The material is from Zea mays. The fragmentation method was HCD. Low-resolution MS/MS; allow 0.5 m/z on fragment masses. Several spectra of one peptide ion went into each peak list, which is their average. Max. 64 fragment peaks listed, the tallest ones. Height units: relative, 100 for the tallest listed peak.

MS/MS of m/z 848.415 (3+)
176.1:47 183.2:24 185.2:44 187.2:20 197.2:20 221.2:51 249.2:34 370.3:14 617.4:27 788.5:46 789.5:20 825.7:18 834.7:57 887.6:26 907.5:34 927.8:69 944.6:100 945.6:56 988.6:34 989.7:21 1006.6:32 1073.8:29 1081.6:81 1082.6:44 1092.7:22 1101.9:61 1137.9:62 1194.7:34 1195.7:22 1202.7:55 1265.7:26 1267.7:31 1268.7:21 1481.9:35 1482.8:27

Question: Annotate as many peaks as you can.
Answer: 788.5 [y8], 887.6 [y9 +V], 944.6 [y10 +G], 1081.6 [y11 +H], 1194.7 [y12 +L], 1265.7 [y13 +A], 1481.9 [y15 +SE], 834.7 [y16²⁺ +W], 927.8 [y17²⁺ +W], 1073.8 [y19²⁺ +YE], 1101.9 [y20²⁺ +G], 1137.9 [y21²⁺ +A], 825.7 [y16-H2O²⁺], 370.3 [a5], 789.5 [y8 13C], 945.6 [y10 13C], 1082.6 [y11 13C], 1195.7 [y12 13C], 1482.8 [y15 13C]

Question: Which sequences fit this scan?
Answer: LGVAGYEWWSEALHGVSDTGPGVR (confident)

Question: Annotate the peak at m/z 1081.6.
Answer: m/z 1081.6 is due to y11, that is, the last 11 residues (HGVSDTGPGVR), charge 1+.

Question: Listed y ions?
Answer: y8, y9, y10, y11, y12, y13, y15, y16, y17, y19, y20 and y21.

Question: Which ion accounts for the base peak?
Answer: The peak at m/z 944.6 comes from y10, that is, the last 10 residues (GVSDTGPGVR), charge 1+.